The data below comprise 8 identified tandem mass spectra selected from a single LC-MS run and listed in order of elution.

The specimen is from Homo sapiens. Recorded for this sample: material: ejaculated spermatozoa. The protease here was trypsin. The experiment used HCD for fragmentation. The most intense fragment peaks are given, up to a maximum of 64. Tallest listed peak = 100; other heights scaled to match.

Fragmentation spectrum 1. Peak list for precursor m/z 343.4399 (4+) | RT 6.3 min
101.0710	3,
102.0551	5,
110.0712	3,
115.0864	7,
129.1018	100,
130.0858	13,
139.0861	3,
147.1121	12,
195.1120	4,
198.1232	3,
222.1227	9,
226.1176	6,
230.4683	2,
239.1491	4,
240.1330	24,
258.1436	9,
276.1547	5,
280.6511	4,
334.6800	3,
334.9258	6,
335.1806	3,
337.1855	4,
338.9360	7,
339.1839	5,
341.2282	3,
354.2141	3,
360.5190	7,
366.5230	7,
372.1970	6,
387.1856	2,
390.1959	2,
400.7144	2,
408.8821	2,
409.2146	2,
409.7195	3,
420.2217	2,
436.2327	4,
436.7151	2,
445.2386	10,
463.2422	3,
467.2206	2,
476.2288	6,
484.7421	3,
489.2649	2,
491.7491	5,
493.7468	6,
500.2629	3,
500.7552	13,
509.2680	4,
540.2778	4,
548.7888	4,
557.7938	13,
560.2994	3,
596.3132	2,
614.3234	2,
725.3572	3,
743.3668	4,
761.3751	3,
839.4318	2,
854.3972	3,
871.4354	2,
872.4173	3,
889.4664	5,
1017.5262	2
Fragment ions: 101.0710 a1 | 102.0551 Imm-E | 129.1018 y1-18 | 130.0858 y1-17 | 147.1121 y1 | 198.1232 internal PQ-28 | 226.1176 internal PQ | 230.4683 y5^3 | 239.1491 b2-18 | 240.1330 b2-17 | 258.1436 y2-18 | 276.1547 y2 | 337.1855 b3-17 | 338.9360 prec-18^4 | 339.1839 prec-17^4 | 354.2141 b3 | 372.1970 y9^3 | 387.1856 y3-18 | 400.7144 y6-18^2 | 408.8821 b10^3 | 409.2146 b10^3 13C | 409.7195 y6^2 | 436.2327 y7-18^2 | 445.2386 y7^2 | 500.2629 y8-18^2 | 500.7552 y8-17^2 | 509.2680 y8^2 | 548.7888 y9-18^2 | 557.7938 y9^2 | 889.4664 y7 | 1017.5262 y8
Possible sequences:
1. QKPQAERKEEK (99%)
Molecular formula: C57H99N19O20
Precursor mass error: -0.6 ppm
Protein match: Elongation factor 1-gamma (EEF1G, P26641)
Residues: 242-252

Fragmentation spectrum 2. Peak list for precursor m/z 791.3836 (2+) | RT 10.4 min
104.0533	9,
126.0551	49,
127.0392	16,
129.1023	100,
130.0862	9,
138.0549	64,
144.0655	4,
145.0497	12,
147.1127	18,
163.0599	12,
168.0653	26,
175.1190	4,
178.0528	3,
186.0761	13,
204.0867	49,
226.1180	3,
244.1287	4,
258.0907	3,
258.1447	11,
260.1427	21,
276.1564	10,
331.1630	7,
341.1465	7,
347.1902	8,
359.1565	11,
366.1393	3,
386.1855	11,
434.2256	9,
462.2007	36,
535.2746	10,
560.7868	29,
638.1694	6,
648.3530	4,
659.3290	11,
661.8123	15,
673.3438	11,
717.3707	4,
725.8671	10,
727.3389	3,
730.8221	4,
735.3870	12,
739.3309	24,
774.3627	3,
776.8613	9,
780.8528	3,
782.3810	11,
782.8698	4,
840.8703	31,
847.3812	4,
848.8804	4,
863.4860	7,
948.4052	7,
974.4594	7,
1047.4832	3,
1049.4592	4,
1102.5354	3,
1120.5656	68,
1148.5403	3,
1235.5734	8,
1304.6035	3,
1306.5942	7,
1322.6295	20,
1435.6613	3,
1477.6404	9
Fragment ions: 104.0533 Imm-M | 129.1023 y1-18 | 130.0862 y1-17 | 147.1127 y1 | 258.1447 y2-18 | 260.1427 b2 | 276.1564 y2 | 331.1630 internal KSD | 347.1902 y3 | 386.1855 internal PC[+57.0215]K | 434.2256 y4 | 462.2007 b4 | 535.2746 y5 | 560.7868 y10^2 | 648.3530 y6 | 661.8123 y12^2 | 717.3707 y7-18 | 725.8671 y13^2 | 735.3870 y7 | 782.3810 prec-18^2 | 782.8698 prec-17^2 | 847.3812 b7 | 863.4860 y8 | 1047.4832 b9 | 1102.5354 y10-18 | 1120.5656 y10 | 1148.5403 b10 | 1235.5734 b11 | 1304.6035 y12-18 | 1306.5942 b12 | 1322.6295 y12 | 1435.6613 b13
Possible sequences:
1. MKSDPC[+57.0215]KSLTSAEK (99%)
Molecular formula: C64H112N18O24S2
Precursor mass error: -0.7 ppm
Protein match: A-kinase anchor protein 4 (AKAP4, Q5JQC9)
Residues: 482-495

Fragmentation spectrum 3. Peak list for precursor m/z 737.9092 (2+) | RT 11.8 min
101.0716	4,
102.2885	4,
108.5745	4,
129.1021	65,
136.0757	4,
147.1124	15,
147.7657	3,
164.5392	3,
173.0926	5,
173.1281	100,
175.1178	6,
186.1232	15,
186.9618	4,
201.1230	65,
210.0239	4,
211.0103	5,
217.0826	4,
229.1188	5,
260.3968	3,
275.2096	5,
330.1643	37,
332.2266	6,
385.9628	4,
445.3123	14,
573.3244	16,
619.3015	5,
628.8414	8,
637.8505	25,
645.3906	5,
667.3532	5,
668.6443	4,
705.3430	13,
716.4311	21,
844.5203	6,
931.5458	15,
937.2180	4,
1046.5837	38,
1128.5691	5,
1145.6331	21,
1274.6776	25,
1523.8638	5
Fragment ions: 129.1021 y1-18 | 147.1124 y1 | 173.1281 a2 | 186.1232 internal GK | 201.1230 b2 | 229.1188 internal VE | 275.2096 y2 | 330.1643 b3 | 332.2266 y3 | 445.3123 y4 | 573.3244 y11^2 | 628.8414 y12-18^2 | 637.8505 y12^2 | 645.3906 y6 | 716.4311 y7 | 844.5203 y8 | 931.5458 y9 | 1046.5837 y10 | 1145.6331 y11 | 1274.6776 y12
Possible sequences:
1. TVEVDSKAAEIGKK (99%)
Molecular formula: C63H111N17O23
Precursor mass error: -0.0 ppm
Protein match: Cylicin-2 (CYLC2, Q14093)
Residues: 104-117

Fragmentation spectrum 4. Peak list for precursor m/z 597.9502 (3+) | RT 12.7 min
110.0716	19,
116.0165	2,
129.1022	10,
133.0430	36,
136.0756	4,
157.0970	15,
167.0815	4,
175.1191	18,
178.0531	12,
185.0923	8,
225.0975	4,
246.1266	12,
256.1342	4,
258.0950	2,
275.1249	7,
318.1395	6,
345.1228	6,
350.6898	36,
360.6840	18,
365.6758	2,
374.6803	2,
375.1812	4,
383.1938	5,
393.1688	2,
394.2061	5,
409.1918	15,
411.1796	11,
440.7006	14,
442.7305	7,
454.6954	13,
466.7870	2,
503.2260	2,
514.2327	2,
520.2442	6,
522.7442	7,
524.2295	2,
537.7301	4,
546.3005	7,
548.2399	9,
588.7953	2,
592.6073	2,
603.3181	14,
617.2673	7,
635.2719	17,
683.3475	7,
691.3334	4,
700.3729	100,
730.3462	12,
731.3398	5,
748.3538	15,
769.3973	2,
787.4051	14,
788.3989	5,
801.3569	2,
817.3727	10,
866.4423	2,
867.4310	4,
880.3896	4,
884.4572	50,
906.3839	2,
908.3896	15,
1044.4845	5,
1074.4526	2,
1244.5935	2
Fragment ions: 110.0716 Imm-H | 133.0430 a1 | 157.0970 internal PS-28 | 167.0815 internal PS-18 | 175.1191 y1 | 185.0923 internal PS | 225.0975 internal HS | 246.1266 a2 | 275.1249 internal HH | 318.1395 b5^2 | 345.1228 internal C[+57.0215]PS | 350.6898 y6^2 | 365.6758 b6-18^2 | 374.6803 b6^2 | 393.1688 b3-18 | 394.2061 y7^2 | 411.1796 b3 | 442.7305 y8^2 | 454.6954 b7^2 | 503.2260 b8^2 | 514.2327 y9-17^2 | 520.2442 a4 | 522.7442 y9^2 | 537.7301 b9-18^2 | 546.3005 y4 | 548.2399 b4 | 603.3181 y5 | 617.2673 b5-18 | 635.2719 b5 | 683.3475 y6-17 | 691.3334 y12^2 | 700.3729 y6 | 730.3462 b6-18 | 748.3538 b6 | 769.3973 y7-18 | 787.4051 y7 | 866.4423 y8-18 | 867.4310 y8-17 | 880.3896 a7 | 884.4572 y8 | 908.3896 b7 | 1044.4845 y9 | 1074.4526 b9-18 | 1244.5935 y11
Possible sequences:
1. C[+57.0215]LHHSIC[+57.0215]PSPGNKER (99%)
Molecular formula: C73H118N26O23S2
Precursor mass error: -0.9 ppm
Protein match: A-kinase anchor protein 4 (AKAP4, Q5JQC9)
Residues: 246-260

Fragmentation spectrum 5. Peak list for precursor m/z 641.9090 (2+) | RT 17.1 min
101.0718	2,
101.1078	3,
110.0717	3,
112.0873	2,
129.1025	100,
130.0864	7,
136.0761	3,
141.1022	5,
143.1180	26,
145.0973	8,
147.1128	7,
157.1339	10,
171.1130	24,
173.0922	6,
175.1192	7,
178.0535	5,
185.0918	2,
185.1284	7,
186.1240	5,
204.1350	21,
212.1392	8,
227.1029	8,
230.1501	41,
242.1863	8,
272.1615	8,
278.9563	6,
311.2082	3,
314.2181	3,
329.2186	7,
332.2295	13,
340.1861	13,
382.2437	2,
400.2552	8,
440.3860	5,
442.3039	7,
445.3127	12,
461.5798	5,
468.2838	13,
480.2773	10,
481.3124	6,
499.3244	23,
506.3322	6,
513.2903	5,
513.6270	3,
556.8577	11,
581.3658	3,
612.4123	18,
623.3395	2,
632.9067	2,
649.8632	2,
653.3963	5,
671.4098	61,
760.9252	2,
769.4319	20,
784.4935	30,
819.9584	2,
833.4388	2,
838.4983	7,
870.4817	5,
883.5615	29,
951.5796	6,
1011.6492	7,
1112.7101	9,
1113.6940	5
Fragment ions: 101.1078 Imm-K | 129.1025 y1-18 | 130.0864 y1-17 | 143.1180 a2 | 147.1128 y1 | 171.1130 b2 | 186.1240 y2-18 | 204.1350 y2 | 212.1392 internal TK-18 | 227.1029 internal PE | 230.1501 internal TK | 242.1863 internal LK | 272.1615 b3 | 311.2082 internal VTK-18 | 314.2181 y3-18 | 329.2186 internal VTK | 332.2295 y3 | 340.1861 internal IPE | 382.2437 b4-18 | 400.2552 b4 | 442.3039 internal TKVI | 445.3127 y4 | 468.2838 internal PELK | 481.3124 b5-18 | 499.3244 b5 | 506.3322 y9^2 | 556.8577 y10^2 | 612.4123 b6 | 632.9067 prec-18^2 | 653.3963 y6-18 | 671.4098 y6 | 784.4935 y7 | 838.4983 b8 | 883.5615 y8 | 951.5796 b9 | 1011.6492 y9 | 1112.7101 y10
Possible sequences:
1. AVTKVIPELKGK (99%)
Molecular formula: C59H107N15O16
Precursor mass error: +1.1 ppm
Protein match: Glyceraldehyde-3-phosphate dehydrogenase, testis-specific (GAPDHS, O14556)
Residues: 288-299

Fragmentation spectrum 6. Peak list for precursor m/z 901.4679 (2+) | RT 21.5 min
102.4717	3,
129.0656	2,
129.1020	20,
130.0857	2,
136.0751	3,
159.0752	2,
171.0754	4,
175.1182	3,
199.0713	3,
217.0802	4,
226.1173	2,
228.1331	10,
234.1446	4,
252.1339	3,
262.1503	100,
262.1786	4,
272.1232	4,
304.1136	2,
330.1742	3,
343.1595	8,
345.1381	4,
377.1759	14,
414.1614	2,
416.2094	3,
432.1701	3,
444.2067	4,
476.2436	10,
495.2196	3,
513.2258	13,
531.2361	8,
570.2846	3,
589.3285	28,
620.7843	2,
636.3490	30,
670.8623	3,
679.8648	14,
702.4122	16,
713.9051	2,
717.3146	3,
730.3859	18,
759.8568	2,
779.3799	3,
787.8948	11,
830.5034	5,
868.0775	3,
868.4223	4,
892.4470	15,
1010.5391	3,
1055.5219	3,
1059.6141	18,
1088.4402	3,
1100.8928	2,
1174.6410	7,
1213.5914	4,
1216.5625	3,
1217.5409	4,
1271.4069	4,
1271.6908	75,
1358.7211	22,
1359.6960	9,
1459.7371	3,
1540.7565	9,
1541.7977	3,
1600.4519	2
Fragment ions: 129.0656 b2 | 175.1182 y1 | 199.0713 internal DT-18 | 217.0802 internal DT | 228.1331 b3 | 262.1503 y2 | 272.1232 internal GVD | 304.1136 internal DTS | 343.1595 b4 | 345.1381 internal DTQ | 377.1759 y3 | 416.2094 a5 | 444.2067 b5 | 476.2436 y4 | 513.2258 b6-18 | 531.2361 b6 | 570.2846 internal PDTQK | 589.3285 y5 | 636.3490 y11^2 | 670.8623 y12-18^2 | 679.8648 y12^2 | 702.4122 y6 | 730.3859 y13^2 | 779.3799 y14-17^2 | 787.8948 y14^2 | 830.5034 y7 | 1059.6141 y9 | 1174.6410 y10 | 1213.5914 b12 | 1271.6908 y11 | 1358.7211 y12
Possible sequences:
1. AGVDTSPDTQKILVDSR (99%)
Molecular formula: C75H128N22O29
Precursor mass error: -0.3 ppm
Protein match: Thioredoxin reductase 2, mitochondrial (TXNRD2, Q9NNW7)
Residues: 330-346

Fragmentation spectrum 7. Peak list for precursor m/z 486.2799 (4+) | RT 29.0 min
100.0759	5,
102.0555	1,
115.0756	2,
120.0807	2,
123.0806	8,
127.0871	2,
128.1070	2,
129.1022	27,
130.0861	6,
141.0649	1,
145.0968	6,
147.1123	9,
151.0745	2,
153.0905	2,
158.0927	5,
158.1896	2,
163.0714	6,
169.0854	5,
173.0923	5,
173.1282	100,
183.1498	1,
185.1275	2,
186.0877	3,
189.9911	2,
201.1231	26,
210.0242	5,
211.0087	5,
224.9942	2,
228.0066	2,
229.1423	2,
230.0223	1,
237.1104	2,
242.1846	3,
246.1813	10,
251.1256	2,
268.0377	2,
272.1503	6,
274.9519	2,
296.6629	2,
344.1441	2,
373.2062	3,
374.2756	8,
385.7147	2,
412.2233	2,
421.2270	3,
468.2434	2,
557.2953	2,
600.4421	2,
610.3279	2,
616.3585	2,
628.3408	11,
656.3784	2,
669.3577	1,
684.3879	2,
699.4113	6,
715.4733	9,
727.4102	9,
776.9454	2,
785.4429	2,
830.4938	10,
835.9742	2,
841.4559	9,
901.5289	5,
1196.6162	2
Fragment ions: 129.1022 y1-18 | 130.0861 y1-17 | 145.0968 internal AT-28 | 147.1123 y1 | 158.0927 internal NA-28 | 173.0923 internal AT | 173.1282 a2 | 185.1275 internal LA | 186.0877 internal NA | 201.1231 b2 | 242.1846 internal LK | 246.1813 y2 | 344.1441 internal DDL | 373.2062 b4 | 374.2756 y3 | 600.4421 y5 | 699.4113 a7 | 715.4733 y6 | 727.4102 b7 | 776.9454 y14-17^2 | 785.4429 y14^2 | 830.4938 y7 | 835.9742 y15^2 | 901.5289 y8
Possible sequences:
1. SLATTRPTVNADDLLKVK (99%)
Molecular formula: C84H148N24O28
Precursor mass error: +0.5 ppm
Protein match: Vacuolar protein sorting-associated protein 4A (VPS4A, Q9UN37)
Residues: 410-427

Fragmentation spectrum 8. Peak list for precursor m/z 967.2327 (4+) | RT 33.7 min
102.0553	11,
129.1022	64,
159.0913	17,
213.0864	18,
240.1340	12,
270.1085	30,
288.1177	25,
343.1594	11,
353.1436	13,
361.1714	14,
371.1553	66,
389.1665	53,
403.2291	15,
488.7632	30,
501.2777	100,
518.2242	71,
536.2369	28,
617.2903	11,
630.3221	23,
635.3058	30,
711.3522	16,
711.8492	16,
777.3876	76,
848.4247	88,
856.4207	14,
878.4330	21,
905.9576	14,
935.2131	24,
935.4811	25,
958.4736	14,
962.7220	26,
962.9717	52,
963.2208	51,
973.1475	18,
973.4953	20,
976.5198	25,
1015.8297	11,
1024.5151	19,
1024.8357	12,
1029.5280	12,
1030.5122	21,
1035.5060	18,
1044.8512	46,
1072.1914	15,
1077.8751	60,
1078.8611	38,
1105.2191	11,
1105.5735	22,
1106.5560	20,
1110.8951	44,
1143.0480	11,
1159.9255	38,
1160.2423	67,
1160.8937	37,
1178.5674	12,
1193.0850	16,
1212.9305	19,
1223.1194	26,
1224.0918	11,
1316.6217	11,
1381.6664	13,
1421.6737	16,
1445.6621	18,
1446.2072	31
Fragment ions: 102.0553 a1 | 213.0864 b2-18 | 270.1085 b3-18 | 288.1177 b3 | 361.1714 a4 | 371.1553 b4-18 | 389.1665 b4 | 488.7632 y9^2 | 501.2777 y5 | 518.2242 b5-18 | 536.2369 b5 | 617.2903 b6-18 | 630.3221 y6 | 635.3058 b6 | 711.3522 y14^2 | 711.8492 y14^2 13C | 777.3876 y7 | 848.4247 y8 | 962.7220 prec-18^4 | 962.9717 prec-17^4 | 963.2208 prec-17^4 13C | 973.1475 y28^3 | 976.5198 y9 | 1015.8297 y29^3 | 1030.5122 b30^3 | 1044.8512 y30^3 | 1077.8751 y31^3 | 1105.5735 y10 | 1110.8951 y32^3 | 1159.9255 y33^3 | 1178.5674 b34^3 | 1223.1194 b23^2
Possible sequences:
1. [+42.0106]-STGTFVVSQPLNYRGGARVEPADASGTEKAFEPATGR (90%)
Molecular formula: C167H261N49O57
Precursor mass error: -0.4 ppm
Protein match: 4-trimethylaminobutyraldehyde dehydrogenase (ALDH9A1, P49189)
Residues: 2-38